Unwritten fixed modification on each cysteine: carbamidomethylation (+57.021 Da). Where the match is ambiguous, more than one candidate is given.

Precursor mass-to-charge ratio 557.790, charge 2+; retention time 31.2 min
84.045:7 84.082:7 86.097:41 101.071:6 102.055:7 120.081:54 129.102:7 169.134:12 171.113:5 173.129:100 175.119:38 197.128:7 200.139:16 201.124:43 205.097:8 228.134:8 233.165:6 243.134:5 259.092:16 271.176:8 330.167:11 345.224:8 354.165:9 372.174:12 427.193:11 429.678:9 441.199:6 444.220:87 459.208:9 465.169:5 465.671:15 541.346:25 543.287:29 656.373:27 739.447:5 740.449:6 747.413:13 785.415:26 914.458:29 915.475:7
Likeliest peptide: SLEELVPGDR (very strong)
Chemical formula: C47H79N13O18 | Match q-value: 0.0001 | From protein: LysM domain protein (MXAN_3001, Q1D813) | Protein's organism: Myxococcus xanthus
Fragment ions:
m/z 84.045: imm(E-H2O)
m/z 86.097: imm(L/I)
m/z 102.055: imm(E)
m/z 169.134: int. VP-CO
m/z 173.129: a2
m/z 175.119: y1
m/z 197.128: int. VP
m/z 201.124: b2
m/z 243.134: int. LE
m/z 259.092: int. EE
m/z 330.167: b3
m/z 354.165: int. LEE-H2O
m/z 372.174: int. LEE
m/z 427.193: y4-NH3
m/z 441.199: b4-H2O
m/z 444.220: y4
m/z 459.208: b4
m/z 543.287: y5
m/z 656.373: y6
m/z 785.415: y7
m/z 914.458: y8

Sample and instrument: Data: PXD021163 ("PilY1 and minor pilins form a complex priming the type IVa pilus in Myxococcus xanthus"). Species sampled: Myxococcus xanthus DK 1622. The study asks how PilY1 and four minor pilins contribute to type IVa pilus extension in Myxococcus xanthus. Label-free proteomics was used on whole-cell extracts of cells grown on CTT agar and on pull-downs of tagged PilY1.3 or PilW3 against tagged GFP controls, to find interaction partners within the pilus machine. Sample details: strain: DK1622 derivative. Enzymatic digestion was performed using trypsin. Acquisition was done on Q Exactive.